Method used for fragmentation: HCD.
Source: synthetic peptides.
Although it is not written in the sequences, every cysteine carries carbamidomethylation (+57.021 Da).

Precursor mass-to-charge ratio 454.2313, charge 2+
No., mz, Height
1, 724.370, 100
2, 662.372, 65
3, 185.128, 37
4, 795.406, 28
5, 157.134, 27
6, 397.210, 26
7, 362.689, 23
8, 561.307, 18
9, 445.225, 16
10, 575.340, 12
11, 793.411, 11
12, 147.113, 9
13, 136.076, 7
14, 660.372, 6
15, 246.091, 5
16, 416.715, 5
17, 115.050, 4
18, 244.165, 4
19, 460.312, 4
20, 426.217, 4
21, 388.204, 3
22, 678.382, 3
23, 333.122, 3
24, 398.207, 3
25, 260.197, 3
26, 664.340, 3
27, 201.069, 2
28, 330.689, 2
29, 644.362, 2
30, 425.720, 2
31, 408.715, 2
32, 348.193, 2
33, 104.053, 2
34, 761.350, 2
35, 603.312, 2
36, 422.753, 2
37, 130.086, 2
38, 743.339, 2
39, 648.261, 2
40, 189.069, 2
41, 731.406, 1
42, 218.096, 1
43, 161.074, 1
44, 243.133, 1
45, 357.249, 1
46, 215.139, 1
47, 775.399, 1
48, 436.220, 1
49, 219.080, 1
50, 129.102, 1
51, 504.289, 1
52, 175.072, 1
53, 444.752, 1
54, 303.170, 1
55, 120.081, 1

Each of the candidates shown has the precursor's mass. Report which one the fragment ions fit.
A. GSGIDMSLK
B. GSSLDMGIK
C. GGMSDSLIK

C fits best.

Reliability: near certain
Peak annotations: 662.372 (y6); 397.210 (y7++); 445.225 (p-H2O++); 575.340 (y5); 793.411 (y7); 147.113 (y1); 246.091 (b3); 416.715 (y8-H2O++); 115.050 (b2); 460.312 (y4); 388.204 (y7-H2O++); 333.122 (b4); 260.197 (y2); 644.362 (y6-H2O); 425.720 (y8++); 104.053 (immonium M); 761.350 (b8); 130.086 (y1-NH3); 743.339 (b8-H2O); 648.261 (b7); 218.096 (a3); 775.399 (y7-H2O); 129.102 (y1-H2O)